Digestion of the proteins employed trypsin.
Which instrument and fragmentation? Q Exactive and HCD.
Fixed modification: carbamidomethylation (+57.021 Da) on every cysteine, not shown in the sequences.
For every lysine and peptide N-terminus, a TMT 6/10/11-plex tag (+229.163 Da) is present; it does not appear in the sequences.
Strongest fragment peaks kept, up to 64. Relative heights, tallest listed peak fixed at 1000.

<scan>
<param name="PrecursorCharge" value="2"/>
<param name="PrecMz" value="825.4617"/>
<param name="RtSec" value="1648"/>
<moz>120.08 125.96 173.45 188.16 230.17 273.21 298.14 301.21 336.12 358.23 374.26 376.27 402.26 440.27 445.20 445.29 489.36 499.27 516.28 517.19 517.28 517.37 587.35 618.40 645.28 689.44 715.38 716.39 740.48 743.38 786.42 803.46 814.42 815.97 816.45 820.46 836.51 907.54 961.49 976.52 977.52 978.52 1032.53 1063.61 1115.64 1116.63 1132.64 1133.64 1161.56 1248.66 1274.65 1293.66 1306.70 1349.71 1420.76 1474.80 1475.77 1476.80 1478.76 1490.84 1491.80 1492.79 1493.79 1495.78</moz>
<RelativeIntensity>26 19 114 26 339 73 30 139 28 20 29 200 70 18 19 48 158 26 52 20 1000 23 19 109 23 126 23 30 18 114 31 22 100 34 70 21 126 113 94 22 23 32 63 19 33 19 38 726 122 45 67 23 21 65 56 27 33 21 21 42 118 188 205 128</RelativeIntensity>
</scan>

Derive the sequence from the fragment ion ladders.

Neutral mass 1648.909 Da (precursor m/z 825.4617, 2+).

y series, C-terminal residue first, counted from water plus a proton (19.018):
y1 376.27: +357.25 = K(+229.16)
y2 489.36: +113.09 = L/I
y3 618.40: +129.04 = E
y4 689.44: +71.04 = A
y5 836.51: +147.07 = F
y6 907.54: +71.03 = A
y8 1133.64: +226.10 = maybe E + P; order not shown
y9 1248.66: +115.02 = D
y10 1349.71: +101.05 = T
Taking the last y ion from MH+ leaves 300.21 = A with the terminal +229.16

b series, read from the N-terminus, beginning at a proton (1.007):
b1 301.21: +300.20 = A with the terminal +229.16
b2 402.26: +101.05 = T
b3 517.28: +115.02 = D
b5 743.38: +226.10 = maybe E + P; order not shown
b6 814.42: +71.04 = A
b7 961.49: +147.07 = F
b8 1032.53: +71.04 = A
b9 1161.56: +129.03 = E
b10 1274.65: +113.09 = L/I
Last b -> MH+ - H2O (whole peptide): 357.26 = K(+229.16)

Result: ATD<226.10>AFAELK, incomplete where a mass is shown. Mass does not tell L from I, so L stands for either.

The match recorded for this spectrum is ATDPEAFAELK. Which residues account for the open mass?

226.10 = PE (calculated 226.095)
Its calculated mass is 1648.908 Da, and the precursor gives 1648.909.

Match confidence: secure
Peak labels: 517.28 -> b3 | 1133.64 -> y8 | 230.17 -> tag ion | 376.27 -> y1 | 489.36 -> y2 | 301.21 -> b1 | 836.51 -> y5 | 689.44 -> y4 | 1161.56 -> b9 | 743.38 -> b5 | 907.54 -> y6 | 618.40 -> y3 | 814.42 -> b6 | 961.49 -> b7 | 273.21 -> a1 | 402.26 -> b2 | 816.45 -> precursor-H2O^2 | 1274.65 -> b10 | 1349.71 -> y10 | 1032.53 -> b8 | 1248.66 -> y9 | 1115.64 -> y8-H2O | 786.42 -> a6 | 298.14 -> int PEA | 374.26 -> a2 | 120.08 -> immonium F | 499.27 -> b3-H2O | 645.28 -> int PEAFAE | 715.38 -> a5